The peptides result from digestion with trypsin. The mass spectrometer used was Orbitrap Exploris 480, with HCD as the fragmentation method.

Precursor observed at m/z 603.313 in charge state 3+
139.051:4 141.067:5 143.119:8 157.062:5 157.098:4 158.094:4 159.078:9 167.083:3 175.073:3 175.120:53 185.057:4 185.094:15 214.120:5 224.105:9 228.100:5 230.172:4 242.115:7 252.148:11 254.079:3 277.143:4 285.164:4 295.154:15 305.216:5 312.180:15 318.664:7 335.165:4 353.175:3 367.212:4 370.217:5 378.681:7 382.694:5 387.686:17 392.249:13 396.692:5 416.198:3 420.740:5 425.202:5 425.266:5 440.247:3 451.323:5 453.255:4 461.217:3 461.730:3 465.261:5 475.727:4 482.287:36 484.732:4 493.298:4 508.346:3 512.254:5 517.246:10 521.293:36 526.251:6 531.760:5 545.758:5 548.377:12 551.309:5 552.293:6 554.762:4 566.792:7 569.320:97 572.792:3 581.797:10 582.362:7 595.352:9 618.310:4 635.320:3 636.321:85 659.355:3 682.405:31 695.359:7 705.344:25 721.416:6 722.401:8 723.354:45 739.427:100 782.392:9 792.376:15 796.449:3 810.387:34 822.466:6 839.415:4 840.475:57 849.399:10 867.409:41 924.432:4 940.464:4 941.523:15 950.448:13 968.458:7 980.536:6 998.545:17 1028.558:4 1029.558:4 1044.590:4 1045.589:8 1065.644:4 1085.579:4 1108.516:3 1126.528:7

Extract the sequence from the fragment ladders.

The neutral mass is 1806.917 Da for the 3+ precursor at m/z 603.313.

y ladder as read from the C-terminus, with water plus a proton (19.018) as the base:
y1 175.120: +156.102 = R
y2 312.180: +137.060 = H
y3 425.266: +113.086 = L/I
y4 482.287: +57.021 = G
y5 569.320: +87.033 = S
y6 682.405: +113.085 = L/I
y7 739.427: +57.022 = G
y8 840.475: +101.048 = T
y9 941.523: +101.048 = T
y10 998.545: +57.022 = G
y11 1085.579: +87.034 = S
Gap between the last y ion and the whole peptide (MH+): 722.35 = an unassigned stretch

Stepping through the b ions from the N-terminus, beginning from a proton (1.007):
b1 392.249: +391.242 = S with the terminal +304.21
b2 521.293: +129.044 = E
b3 636.321: +115.028 = D
b4 723.354: +87.033 = S
b5 810.387: +87.033 = S
b6 867.409: +57.022 = G
b7 968.458: +101.049 = T
b9 1126.528: +158.070 = a gap (could be A + S, or G + T, in either order)

Matched peptide: (+304.21)-SEDSSGTTGLSGLHR. Calculated mass: 1806.903 Da. Note that the steps do not separate L from I.

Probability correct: 0.99
Peak assignments: [(175.120, "y1"), (312.180, "y2"), (425.266, "y3"), (482.287, "y4"), (569.320, "y5"), (285.164, "y5^2"), (682.405, "y6"), (739.427, "y7"), (370.217, "y7^2"), (840.475, "y8"), (420.740, "y8^2"), (941.523, "y9"), (998.545, "y10"), (1085.579, "y11"), (392.249, "b1"), (521.293, "b2"), (636.321, "b3"), (723.354, "b4"), (810.387, "b5"), (867.409, "b6"), (968.458, "b7"), (1126.528, "b9"), (158.094, "y1-NH3"), (295.154, "y2-NH3"), (465.261, "y4-NH3"), (551.309, "y5-H2O"), (552.293, "y5-NH3"), (721.416, "y7-H2O"), (722.401, "y7-NH3"), (822.466, "y8-H2O"), (980.536, "y10-H2O"), (635.320, "y13-H2O^2"), (618.310, "b3-H2O"), (705.344, "b4-H2O"), (792.376, "b5-H2O"), (849.399, "b6-H2O"), (950.448, "b7-H2O"), (1108.516, "b9-H2O"), (493.298, "a2"), (695.359, "a4"), (782.392, "a5"), (839.415, "a6"), (940.464, "a7"), (141.067, "internal GT-H2O"), (157.062, "internal SS-H2O"), (159.078, "internal GT"), (175.073, "internal SS"), (305.216, "intact tag")]